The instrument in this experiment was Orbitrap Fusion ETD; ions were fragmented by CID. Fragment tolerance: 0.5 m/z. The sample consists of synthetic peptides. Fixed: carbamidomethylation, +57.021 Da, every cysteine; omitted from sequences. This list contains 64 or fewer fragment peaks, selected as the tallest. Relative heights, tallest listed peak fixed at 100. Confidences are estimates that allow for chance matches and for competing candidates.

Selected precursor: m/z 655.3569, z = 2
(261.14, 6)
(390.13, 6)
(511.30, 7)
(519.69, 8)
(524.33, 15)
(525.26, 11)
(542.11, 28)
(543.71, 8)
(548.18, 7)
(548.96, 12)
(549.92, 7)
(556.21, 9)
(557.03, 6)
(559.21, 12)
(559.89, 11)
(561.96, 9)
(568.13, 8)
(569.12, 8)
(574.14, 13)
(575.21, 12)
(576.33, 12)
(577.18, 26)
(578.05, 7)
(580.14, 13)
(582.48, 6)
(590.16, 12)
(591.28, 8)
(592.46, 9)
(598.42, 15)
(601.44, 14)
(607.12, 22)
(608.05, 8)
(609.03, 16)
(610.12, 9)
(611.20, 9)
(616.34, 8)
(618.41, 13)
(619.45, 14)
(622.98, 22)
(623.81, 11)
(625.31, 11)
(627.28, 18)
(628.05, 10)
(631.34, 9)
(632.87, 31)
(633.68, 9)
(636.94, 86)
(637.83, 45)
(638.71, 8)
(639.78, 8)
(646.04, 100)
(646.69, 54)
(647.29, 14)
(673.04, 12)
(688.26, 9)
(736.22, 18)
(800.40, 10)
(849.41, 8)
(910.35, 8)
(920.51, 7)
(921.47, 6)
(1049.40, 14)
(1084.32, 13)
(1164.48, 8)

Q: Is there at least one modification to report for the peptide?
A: Yes. Modification list: oxidation on M8.

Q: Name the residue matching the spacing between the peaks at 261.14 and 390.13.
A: They sit 128.99 apart, and that matches glutamate (E) (residue mass 129.04).

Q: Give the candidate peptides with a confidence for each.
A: IFEALLIM(ox)ESK
How sure: 0.99

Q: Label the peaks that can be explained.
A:
b2	261.14
b3	390.13
b5-H2O	556.21
b5	574.14
y5	622.98
y5 M+1	623.81
parent-H2O^2+	646.04
y6	736.22
b7	800.40
y7	849.41
y8	920.51
y9	1049.40